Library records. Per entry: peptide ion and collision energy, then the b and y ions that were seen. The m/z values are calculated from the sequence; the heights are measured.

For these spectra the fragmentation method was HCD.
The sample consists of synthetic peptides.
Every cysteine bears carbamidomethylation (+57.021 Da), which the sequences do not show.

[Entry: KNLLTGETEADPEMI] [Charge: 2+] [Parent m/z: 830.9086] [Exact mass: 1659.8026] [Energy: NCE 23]
质荷比	相对强度	归属
132.1019	52	y1
263.1424	580	y2
356.2292	96	b3
469.3133	152	b4
489.2377	896	y4
570.3610	131	b5
586.7933	112	b11++
604.2647	183	y5
635.3197	116	b12++
699.8410	584	b13++
756.4250	111	b7
765.3613	419	b14++
857.4727	88	b8
905.3921	77	y8
986.5153	124	b9
1057.5524	190	b10
1172.5793	999	b11
1398.6747	336	b13

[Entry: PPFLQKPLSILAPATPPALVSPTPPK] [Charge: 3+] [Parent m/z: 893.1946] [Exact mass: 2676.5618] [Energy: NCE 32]
质荷比	相对强度	归属
147.1128	57	y1
171.1128	61	y3++
195.1128	29	b2
244.1656	88	y2
341.2183	417	y3
342.1812	59	b3
442.2660	17	y4
455.2653	85	b4
461.2815	54	b8++
503.8002	152	y10++
504.7975	44	b9++
539.3188	151	y5
552.3266	999	y11++
561.3395	101	b10++
583.3239	174	b5
602.8505	71	y12++
617.8815	73	b11++
626.3508	190	y6
653.4001	121	b12++
686.8954	91	y14++
701.9265	40	b13++
711.4188	293	b6
725.4192	78	y7
737.4450	50	b14++
778.9560	30	y16++
787.9689	22	b15++
838.5033	62	y8
921.5557	46	b8
1006.5931	272	y10
1008.5877	57	b9
1103.6459	738	y11
1121.6718	59	b10
1204.6936	132	y12
1234.7559	90	b11
1275.7307	57	y13
1305.7930	273	b12
1372.7834	471	y14
1443.8206	65	y15
1556.9047	31	y16
1574.9304	43	b15

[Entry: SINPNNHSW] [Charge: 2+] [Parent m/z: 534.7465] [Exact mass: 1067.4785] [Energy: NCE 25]
质荷比	相对强度	归属
201.1234	476	b2
205.0972	32	y1
292.1292	33	y2
315.1663	241	b3
377.6670	175	y6++
429.1881	35	y3
434.6884	559	y7++
491.2305	18	y8++
543.2310	37	y4
657.2739	63	y5
754.3267	999	y6
777.3638	12	b7
864.3959	8	b8
868.3696	921	y7

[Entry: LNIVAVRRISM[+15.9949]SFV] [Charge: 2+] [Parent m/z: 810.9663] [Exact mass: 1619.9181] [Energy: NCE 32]
质荷比	相对强度	归属
228.1343	999	b2
265.1547	186	y2
341.2183	573	b3
440.2867	92	b4
461.8009	185	b8++
591.3266	76	y10++
678.8926	102	b12++
752.4269	111	b13++
754.4243	82	y13++
766.4934	124	b7
922.5945	83	b8

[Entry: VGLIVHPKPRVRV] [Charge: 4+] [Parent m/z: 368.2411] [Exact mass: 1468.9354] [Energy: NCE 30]
质荷比	相对强度	归属
157.0972	39	b2
270.1812	14	b3
274.1874	5	y2
284.5240	8	y7+++
310.2000	3	b6++
313.7085	23	y5++
330.2103	231	y8+++
363.2331	94	y9+++
373.2558	9	y3
377.7560	40	y6++
383.2653	19	b4
400.9278	136	y10+++
426.2823	945	y7++
438.6225	51	y11+++
457.6296	131	y12+++
494.8118	999	y8++
544.3460	883	y9++
549.3508	8	b10++
600.8880	592	y10++
626.4097	21	y5
657.4301	5	y11++
754.5046	10	y6
851.5574	105	y7